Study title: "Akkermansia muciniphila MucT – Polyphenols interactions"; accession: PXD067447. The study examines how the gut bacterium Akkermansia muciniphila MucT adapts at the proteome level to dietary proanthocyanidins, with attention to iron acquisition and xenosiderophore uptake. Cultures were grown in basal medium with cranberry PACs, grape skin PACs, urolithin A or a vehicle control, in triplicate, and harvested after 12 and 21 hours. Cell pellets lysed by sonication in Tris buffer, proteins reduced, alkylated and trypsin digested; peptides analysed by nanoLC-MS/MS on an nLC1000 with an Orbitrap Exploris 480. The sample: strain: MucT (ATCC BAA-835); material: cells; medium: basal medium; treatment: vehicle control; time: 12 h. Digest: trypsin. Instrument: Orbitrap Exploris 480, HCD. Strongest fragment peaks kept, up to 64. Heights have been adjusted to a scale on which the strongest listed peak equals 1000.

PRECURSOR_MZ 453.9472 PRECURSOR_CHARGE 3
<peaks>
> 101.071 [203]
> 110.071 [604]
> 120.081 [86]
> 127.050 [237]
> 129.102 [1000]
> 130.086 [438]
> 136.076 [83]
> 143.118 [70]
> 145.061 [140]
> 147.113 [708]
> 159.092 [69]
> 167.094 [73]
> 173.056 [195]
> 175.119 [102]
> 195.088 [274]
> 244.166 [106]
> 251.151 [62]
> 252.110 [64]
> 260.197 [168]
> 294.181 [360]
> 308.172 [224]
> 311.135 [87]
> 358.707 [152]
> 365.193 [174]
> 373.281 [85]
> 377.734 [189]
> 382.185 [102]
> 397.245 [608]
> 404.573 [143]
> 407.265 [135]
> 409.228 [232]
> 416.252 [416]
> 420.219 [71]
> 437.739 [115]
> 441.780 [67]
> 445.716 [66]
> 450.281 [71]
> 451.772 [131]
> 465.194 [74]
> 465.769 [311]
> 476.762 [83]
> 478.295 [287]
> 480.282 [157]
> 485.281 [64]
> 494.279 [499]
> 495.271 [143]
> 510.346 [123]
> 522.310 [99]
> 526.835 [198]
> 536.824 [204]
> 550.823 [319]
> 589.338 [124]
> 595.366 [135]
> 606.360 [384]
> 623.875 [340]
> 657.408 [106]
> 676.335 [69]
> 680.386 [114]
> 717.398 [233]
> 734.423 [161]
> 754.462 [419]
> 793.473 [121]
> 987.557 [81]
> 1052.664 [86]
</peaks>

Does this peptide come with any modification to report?
No, none.

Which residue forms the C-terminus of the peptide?
It is lysine (K).

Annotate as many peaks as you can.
[(147.113, "y1 +K"), (260.197, "y2 +I"), (373.281, "y3 +I"), (657.408, "y5 +FH"), (754.462, "y6 +P"), (377.734, "y6^2"), (441.780, "y7^2 +K"), (1052.664, "y9 +GL"), (526.835, "y9^2"), (595.366, "y10^2 +H"), (397.245, "y10^3"), (623.875, "y11^2 +G"), (416.252, "y11^3"), (308.172, "b3 +IGH"), (365.193, "b4 +G"), (987.557, "b9"), (494.279, "b9^2"), (550.823, "b10^2 +I"), (129.102, "y1-H2O"), (130.086, "y1-NH3"), (143.118, "a2"), (167.094, "internal-GH-CO"), (195.088, "internal-GH"), (251.151, "internal-HI"), (252.110, "internal-GHG"), (382.185, "internal-PFH"), (495.271, "internal-PFHI"), (110.071, "imm H"), (120.081, "imm F")]

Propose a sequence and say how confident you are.
1. IGHGLKPFHIIK (0.99)